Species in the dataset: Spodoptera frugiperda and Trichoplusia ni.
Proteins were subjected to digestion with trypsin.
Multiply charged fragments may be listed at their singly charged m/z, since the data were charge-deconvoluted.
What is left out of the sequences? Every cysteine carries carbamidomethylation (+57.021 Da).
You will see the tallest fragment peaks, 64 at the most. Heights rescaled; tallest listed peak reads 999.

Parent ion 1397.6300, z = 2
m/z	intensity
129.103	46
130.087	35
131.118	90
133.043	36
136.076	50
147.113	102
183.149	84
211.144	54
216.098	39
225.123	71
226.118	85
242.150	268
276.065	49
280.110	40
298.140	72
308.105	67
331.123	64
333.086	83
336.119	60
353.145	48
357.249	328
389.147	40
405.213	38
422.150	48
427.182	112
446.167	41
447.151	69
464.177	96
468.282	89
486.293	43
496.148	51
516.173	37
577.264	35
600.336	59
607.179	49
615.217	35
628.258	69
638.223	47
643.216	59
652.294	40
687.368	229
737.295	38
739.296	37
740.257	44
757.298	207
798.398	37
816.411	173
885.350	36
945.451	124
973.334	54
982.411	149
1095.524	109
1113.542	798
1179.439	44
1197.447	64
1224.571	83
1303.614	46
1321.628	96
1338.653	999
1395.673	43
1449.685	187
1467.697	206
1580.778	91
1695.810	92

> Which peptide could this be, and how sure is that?
* LQYGDCFNTDIEPQPAEESNEPIK - 99%

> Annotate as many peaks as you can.
y1-H2O at 129.103, y1-NH3 at 130.087, immonium C(cam) at 133.043, immonium Y at 136.076, y1 at 147.113, internal-PI-CO at 183.149, internal-PI at 211.144, internal-NT at 216.098, b2-NH3 at 225.123, internal-PQ at 226.118, b2 at 242.150, internal-DC at 276.065, internal-CF-CO at 280.110, internal-PAE at 298.140, internal-CF at 308.105, internal-NTD at 331.123, internal-GDC at 333.086, internal-YGD at 336.119, y3 at 357.249, b3 at 405.213, internal-CFN at 422.150, internal-PAEE at 427.182, internal-QYGD at 464.177, y4-H2O at 468.282, y4 at 486.293, internal-YGDC at 496.148, b5 at 577.264, y5 at 600.336, internal-PAEESN at 628.258, internal-PQPAEE at 652.294, y6 at 687.368, b6 at 737.295, y7-H2O at 798.398, y7 at 816.411, y8 at 945.451, y10-H2O at 1095.524, y10 at 1113.542, b10-NH3 at 1197.447, y11-NH3 at 1224.571, y12-NH3 at 1321.628, y12 at 1338.653, y13-H2O at 1449.685, y13 at 1467.697, y14 at 1580.778, y15 at 1695.810

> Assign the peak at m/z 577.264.
m/z 577.264 = b5; the first 5 residues (LQYGD), charge 1+.